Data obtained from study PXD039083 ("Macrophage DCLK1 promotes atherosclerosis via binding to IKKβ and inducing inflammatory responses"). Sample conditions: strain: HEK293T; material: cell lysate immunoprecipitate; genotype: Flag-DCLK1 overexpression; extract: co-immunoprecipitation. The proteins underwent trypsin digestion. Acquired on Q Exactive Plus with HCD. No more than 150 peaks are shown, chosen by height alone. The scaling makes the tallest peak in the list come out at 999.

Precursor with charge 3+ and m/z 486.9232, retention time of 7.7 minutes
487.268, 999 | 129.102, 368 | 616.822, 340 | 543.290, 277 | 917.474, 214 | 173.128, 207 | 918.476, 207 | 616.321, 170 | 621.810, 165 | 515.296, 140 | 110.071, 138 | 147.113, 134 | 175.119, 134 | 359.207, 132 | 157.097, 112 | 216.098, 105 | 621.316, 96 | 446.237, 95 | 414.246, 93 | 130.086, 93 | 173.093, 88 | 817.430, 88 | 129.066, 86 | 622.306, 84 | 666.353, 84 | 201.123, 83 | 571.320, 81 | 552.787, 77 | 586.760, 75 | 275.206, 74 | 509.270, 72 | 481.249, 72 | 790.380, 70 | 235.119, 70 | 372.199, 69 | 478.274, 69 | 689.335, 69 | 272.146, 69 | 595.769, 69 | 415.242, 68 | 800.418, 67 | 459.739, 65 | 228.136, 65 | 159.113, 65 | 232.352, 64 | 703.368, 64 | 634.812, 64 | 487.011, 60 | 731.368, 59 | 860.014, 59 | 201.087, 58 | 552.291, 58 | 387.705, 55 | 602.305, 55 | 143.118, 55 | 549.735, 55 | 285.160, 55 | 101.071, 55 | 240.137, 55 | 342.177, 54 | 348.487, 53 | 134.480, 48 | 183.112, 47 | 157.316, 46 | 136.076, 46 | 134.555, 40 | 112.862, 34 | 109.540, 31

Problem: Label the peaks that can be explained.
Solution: 147.113 -> y1 +K, 275.206 -> y2 +K, 917.474 -> y8, 552.291 -> y10^2 +SV, 616.321 -> y12^2 +GA, 129.066 -> b2 +GA, 228.136 -> b3 +V, 285.160 -> b4 +G, 129.102 -> y1-18, 130.086 -> y1-17, 543.290 -> y10-18^2, 101.071 -> a2, 481.249 -> precursor-17^3, 216.098 -> internal-GAS, 110.071 -> imm H, 918.476 -> y8 iso1

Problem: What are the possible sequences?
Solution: GAVGASVTSSTHEKK [99%]

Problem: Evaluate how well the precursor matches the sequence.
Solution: The m/z calculates to 486.9231, so the error is +0.2 ppm.

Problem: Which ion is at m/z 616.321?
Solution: That peak, m/z 616.321, is y12^2: the last 12 residues (GASVTSSTHEKK), charge 2+.

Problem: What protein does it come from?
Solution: DNA-directed RNA polymerase III subunit RPC2 (POLR3B, Q9NW08), residues 197 to 211.

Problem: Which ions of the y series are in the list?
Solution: y1, y2, y8, y10 and y12.